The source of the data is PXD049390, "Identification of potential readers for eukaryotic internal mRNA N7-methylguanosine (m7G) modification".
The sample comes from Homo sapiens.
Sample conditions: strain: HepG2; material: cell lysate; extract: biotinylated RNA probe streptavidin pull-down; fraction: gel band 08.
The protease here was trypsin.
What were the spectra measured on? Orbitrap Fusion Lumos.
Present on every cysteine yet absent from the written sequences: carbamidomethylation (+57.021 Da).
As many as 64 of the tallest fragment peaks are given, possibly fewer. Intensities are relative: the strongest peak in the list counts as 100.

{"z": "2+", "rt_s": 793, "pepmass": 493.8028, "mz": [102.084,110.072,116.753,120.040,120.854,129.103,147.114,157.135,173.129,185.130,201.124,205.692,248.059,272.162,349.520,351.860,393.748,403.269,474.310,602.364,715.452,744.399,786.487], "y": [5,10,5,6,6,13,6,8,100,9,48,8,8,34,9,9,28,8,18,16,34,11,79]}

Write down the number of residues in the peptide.
9 residues.

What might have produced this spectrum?
#1 SLALQAQKK [99%]

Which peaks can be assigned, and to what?
173.129 a2, 786.487 y7, 201.124 b2, 272.162 b3, 715.452 y6, 393.748 y7²⁺, 474.310 y4, 602.364 y5, 129.103 y1-H2O, 185.130 int LA, 157.135 int LA-CO, 403.269 y3, 147.114 y1